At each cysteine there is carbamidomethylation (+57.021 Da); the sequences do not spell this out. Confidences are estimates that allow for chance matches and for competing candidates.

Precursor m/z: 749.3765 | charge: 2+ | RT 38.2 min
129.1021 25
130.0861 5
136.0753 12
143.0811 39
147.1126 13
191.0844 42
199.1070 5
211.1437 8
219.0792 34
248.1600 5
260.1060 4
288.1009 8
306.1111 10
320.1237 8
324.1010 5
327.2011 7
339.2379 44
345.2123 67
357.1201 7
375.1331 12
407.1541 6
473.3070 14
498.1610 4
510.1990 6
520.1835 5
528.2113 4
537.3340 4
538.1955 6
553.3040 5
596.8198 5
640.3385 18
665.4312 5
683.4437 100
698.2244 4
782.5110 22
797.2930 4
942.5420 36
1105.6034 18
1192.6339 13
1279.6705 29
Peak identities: 147.1126: y1 +K; 248.1600: y2 +T; 345.2123: y3 +P; 473.3070: y4 +K; 683.4437: y6 +PL; 782.5110: y7 +V; 942.5420: y8 +C; 1105.6034: y9 +Y; 553.3040: y9 2+; 1192.6339: y10 +S; 596.8198: y10 2+; 1279.6705: y11 +S; 640.3385: y11 2+; 219.0792: b2 +SM; 306.1111: b3 +S; 129.1021: y1-H2O; 130.0861: y1-NH3; 327.2011: y3-H2O; 665.4312: y6-H2O; 288.1009: b3-H2O; 375.1331: b4-H2O; 538.1955: b5-H2O; 698.2244: b6-H2O; 797.2930: b7-H2O; 191.0844: a2; 199.1070: PT internal; 211.1437: PL internal; 260.1060: CV internal; 324.1010: YC internal; 339.2379: PLK internal; 498.1610: SSYC internal; 510.1990: SYCV internal; 537.3340: PLKPT internal; 136.0753: imm Y
Top hit: SMSSYCVPLKPTK
Posterior probability: 99%
Molecular formula: C65H108N16O20S2 | Explained intensity: 90% | Bond coverage: 10 of 12 | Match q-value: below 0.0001 | Protein's organism: Nasonia vitripennis | Precursor neutral mass: 1496.738 Da | Stretches of unproven order: S1-M2, P8-L9

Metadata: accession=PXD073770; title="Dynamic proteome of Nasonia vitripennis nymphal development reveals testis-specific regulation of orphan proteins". Material from Nasonia vitripennis was analysed. Proteins were digested with trypsin. Instrument of acquisition: Q Exactive HF.